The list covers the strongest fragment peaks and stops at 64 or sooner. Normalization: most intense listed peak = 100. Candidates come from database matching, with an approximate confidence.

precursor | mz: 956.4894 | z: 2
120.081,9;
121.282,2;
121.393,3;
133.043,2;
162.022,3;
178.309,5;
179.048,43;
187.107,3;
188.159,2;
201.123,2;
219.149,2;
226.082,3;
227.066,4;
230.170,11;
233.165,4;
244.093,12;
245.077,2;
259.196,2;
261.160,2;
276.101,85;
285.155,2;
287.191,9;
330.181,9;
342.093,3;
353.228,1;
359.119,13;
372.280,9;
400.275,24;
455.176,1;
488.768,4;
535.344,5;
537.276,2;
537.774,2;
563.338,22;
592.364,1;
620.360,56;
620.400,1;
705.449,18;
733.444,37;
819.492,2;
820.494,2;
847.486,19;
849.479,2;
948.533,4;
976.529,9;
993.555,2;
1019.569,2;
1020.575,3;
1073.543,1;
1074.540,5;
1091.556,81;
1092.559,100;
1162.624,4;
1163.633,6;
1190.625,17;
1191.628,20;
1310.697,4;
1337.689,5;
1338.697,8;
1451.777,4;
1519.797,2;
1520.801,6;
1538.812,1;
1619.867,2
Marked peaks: 179.048 is y1 +C[Carbamidomethyl], 276.101 is y2 +P, 287.191 is b1 +[TMT6plex]-G, 400.275 is b2 +L, 563.338 is b3 +Y, 620.360 is b4 +G, 733.444 is b5 +I, 847.486 is b6 +N, 976.529 is b7 +E, 1091.556 is b8 +D, 1190.625 is b9 +V, 1337.689 is b10 +F, 1073.543 is b8-H2O, 1519.797 is b12-H2O, 259.196 is a1, 372.280 is a2, 535.344 is a3, 592.364 is a4, 705.449 is a5, 819.492 is a6, 948.533 is a7, 1162.624 is a9, 187.107 is SV internal, 201.123 is LS internal, 226.082 is NE-H2O internal, 227.066 is ED-H2O internal, 233.165 is FL-CO internal, 244.093 is NE internal, 245.077 is ED internal, 261.160 is FL internal, 285.155 is GIN internal, 359.119 is NED internal, 120.081 is Imm-F, 133.043 is Imm-C(cam), 230.170 is tag ion, 820.494 is a6 isotope, 1092.559 is b8 isotope, 1163.633 is a9 isotope, 1191.628 is b9 isotope
Peptide: [TMT6plex]-GLYGINEDVFLSVPC[Carbamidomethyl] [0.99]
Modifications: a TMT 6/10/11-plex tag on the N-terminus and carbamidomethylation on C15 | Chemical formula: C84[13C]4H135N18[15N]O26S | Monoisotopic mass: 1910.9651 Da | Backbone bonds with an ion: 12 of 14 | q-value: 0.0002 | Taxon: Mus musculus | Residues the ladder does not order: L11-V13

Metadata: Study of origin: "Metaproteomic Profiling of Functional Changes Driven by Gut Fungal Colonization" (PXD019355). Organism(s): Mus musculus. The sample: material: jejunal tissue. Digestion was done with trypsin. The mass spectrometer used was Orbitrap Fusion Lumos, with HCD as the fragmentation method.